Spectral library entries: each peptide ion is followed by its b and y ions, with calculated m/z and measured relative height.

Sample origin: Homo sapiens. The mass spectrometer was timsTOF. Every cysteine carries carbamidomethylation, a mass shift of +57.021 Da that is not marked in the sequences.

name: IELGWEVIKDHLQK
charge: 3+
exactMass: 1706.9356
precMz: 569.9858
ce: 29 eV
x: [733.412,490.798,676.870,797.933,648.359,768.436,388.255,781.422,881.520,1109.631,640.341,980.589,441.264,525.314]
relInt: [1.00,0.74,0.53,0.49,0.47,0.41,0.39,0.38,0.36,0.29,0.24,0.22,0.17,0.13]
label: ["y12 2+","y8 2+","y11 2+","y13 2+","y10 2+","y6","y3","b13 2+","y7","y9","y5","y8","y7 2+","y4"]

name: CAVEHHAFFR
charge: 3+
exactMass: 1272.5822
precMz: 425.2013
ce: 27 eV
x: [677.352,407.709,540.293,339.180,469.256,557.283,322.187,472.230,521.765,597.245,943.453,814.411]
relInt: [1.00,0.94,0.69,0.40,0.32,0.28,0.21,0.20,0.20,0.15,0.15,0.13]
label: ["y5","y6 2+","y4","y5 2+","y3","y9 2+","y2","y7 2+","y8 2+","b5","y7","y6"]

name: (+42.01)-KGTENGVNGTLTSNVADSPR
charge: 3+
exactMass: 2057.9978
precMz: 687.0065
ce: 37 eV
x: [842.400,359.204,545.268,758.379,557.280,728.357,450.215,329.182,845.411,644.336,757.876,1059.543,666.331,474.231,1113.553,946.459,1301.633,1214.601,899.422,530.275,458.225,1000.469]
relInt: [1.00,0.78,0.76,0.73,0.62,0.59,0.58,0.55,0.55,0.50,0.50,0.43,0.40,0.38,0.38,0.38,0.26,0.20,0.17,0.16,0.14,0.07]
label: ["b8","y3","y5","y7","b11 2+","b7","b9 2+","b3","y8","y6","b15 2+","y10","y13 2+","y4","b11","y9","b13","b12","b9","y10 2+","b4","b10"]

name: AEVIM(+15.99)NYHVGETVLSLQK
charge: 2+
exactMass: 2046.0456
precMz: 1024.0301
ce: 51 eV
x: [837.381,388.255,974.552,275.171,1210.679,917.530,788.488,560.275,674.318,475.287,588.372,1073.620,1073.508,413.239,974.440]
relInt: [1.00,0.88,0.84,0.81,0.74,0.65,0.64,0.63,0.56,0.49,0.49,0.46,0.33,0.30,0.20]
label: ["b7","y3","y9","y2","y11","y8","y7","b5","b6","y4","y5","y10","b9","b4","b8"]

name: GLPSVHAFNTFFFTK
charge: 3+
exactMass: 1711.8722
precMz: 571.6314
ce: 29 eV
x: [723.364,771.891,542.297,395.229,591.325,630.314,1122.562,904.456,1051.525,790.413,689.366,1259.621]
relInt: [1.00,0.87,0.71,0.69,0.63,0.61,0.48,0.47,0.39,0.28,0.22,0.20]
label: ["y12 2+","y13 2+","y4","y3","b6","y10 2+","y9","y7","y8","y6","y5","y10"]

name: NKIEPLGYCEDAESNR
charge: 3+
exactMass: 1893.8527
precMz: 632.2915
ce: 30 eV
x: [505.237,458.250,490.691,691.301,705.801,376.194,289.162,820.343,572.222,695.409,243.145,376.719,1075.524,576.274,485.272,760.340,915.493,752.430,980.374]
relInt: [1.00,0.96,0.95,0.87,0.80,0.78,0.73,0.71,0.63,0.63,0.55,0.52,0.40,0.39,0.33,0.33,0.31,0.25,0.07]
label: ["y4","b8 2+","y8 2+","y6","y12 2+","y3","y2","y7","y9 2+","b6","b2","b7 2+","b9","y5","b4","b13 2+","b8","b7","y8"]

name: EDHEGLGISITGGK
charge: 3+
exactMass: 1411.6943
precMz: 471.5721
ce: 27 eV
x: [562.320,738.305,362.203,511.178,681.284,851.389,475.287,732.425,938.421,382.136,576.780,261.156,568.200,675.404]
relInt: [1.00,0.99,0.77,0.53,0.51,0.50,0.48,0.48,0.48,0.46,0.43,0.39,0.34,0.08]
label: ["y6","b7","y4","b4","b6","b8","y5","y8","b9","b3","b11 2+","y3","b5","y7"]

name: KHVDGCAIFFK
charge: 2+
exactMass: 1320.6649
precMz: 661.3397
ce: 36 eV
x: [266.161,842.423,365.230,1028.498,294.181,957.450,768.346,1056.518,441.250,785.401,625.371,881.430,1193.577,554.334]
relInt: [1.00,0.87,0.86,0.64,0.55,0.52,0.43,0.39,0.38,0.37,0.25,0.19,0.18,0.10]
label: ["b2","y7","b3","b9","y2","y8","b7","y9","y3","y6","y5","b8","y10","y4"]

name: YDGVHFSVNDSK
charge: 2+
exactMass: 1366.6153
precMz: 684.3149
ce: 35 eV
x: [649.315,336.119,562.283,796.384,1089.532,572.246,1221.517,463.215,806.347,719.315,933.442,1134.485,1019.458,234.145]
relInt: [1.00,0.79,0.79,0.74,0.74,0.66,0.62,0.46,0.43,0.38,0.36,0.35,0.25,0.19]
label: ["y6","b3","y5","y7","y10","b5","b11","y4","b7","b6","y8","b10","b9","y2"]

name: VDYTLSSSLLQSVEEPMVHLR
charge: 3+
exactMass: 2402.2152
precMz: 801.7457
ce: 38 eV
x: [425.262,906.470,662.838,479.214,378.166,376.715,1013.536,592.298,679.330,1010.509,963.012,819.438,862.954,1324.668,1079.562,752.424,719.380,881.466,524.330,328.189,1152.581,1196.609,1109.577]
relInt: [1.00,0.99,0.77,0.71,0.70,0.58,0.53,0.48,0.48,0.47,0.47,0.45,0.39,0.35,0.34,0.32,0.30,0.29,0.28,0.25,0.19,0.14,0.13]
label: ["y3","y16 2+","y11 2+","b4","b3","y6 2+","y18 2+","b5","b6","y8","y17 2+","y14 2+","y15 2+","y11","b10","y6","y12 2+","y7","y4","y5 2+","y20 2+","y10","y9"]

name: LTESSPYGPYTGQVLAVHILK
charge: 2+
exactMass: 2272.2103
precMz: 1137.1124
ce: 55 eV
x: [373.281,615.298,344.182,835.383,1020.656,609.408,518.246,932.436,1077.678,510.340,1178.726,680.445,1495.863,1658.927]
relInt: [1.00,0.90,0.81,0.73,0.68,0.64,0.38,0.38,0.37,0.32,0.30,0.25,0.23,0.12]
label: ["y3","b6","b3","b8","y9","y5","b5","b9","y10","y4","y11","y6","y14","y15"]

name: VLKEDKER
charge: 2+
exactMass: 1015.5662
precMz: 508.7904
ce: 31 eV
x: [676.326,804.421,432.257,842.462,917.505,470.297,547.283]
relInt: [1.00,0.81,0.67,0.52,0.44,0.42,0.19]
label: ["y5","y6","y3","b7","y7","b4","y4"]